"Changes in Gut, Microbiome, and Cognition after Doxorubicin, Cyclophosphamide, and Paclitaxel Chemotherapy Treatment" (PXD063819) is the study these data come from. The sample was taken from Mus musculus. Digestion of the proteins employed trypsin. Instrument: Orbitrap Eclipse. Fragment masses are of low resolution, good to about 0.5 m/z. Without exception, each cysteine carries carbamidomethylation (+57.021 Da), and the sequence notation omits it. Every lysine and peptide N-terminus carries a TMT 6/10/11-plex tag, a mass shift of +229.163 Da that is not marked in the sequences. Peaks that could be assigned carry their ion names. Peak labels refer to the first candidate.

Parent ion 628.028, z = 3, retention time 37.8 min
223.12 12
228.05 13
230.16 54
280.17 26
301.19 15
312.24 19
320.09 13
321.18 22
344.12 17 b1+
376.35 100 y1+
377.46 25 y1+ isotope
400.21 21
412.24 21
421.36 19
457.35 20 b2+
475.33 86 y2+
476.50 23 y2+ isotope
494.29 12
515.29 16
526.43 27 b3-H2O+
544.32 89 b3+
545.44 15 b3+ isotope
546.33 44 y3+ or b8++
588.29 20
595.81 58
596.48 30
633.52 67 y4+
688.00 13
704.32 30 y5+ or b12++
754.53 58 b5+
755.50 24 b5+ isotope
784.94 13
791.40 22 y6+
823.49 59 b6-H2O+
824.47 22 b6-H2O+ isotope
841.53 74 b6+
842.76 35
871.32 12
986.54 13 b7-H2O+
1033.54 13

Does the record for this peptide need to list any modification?
No, none.

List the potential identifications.
1. NLSPLSYSSASAVK (99%)

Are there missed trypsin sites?
Zero.

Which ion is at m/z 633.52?
That peak, m/z 633.52, is y4+: the last 4 residues (SAVK), charge 1+.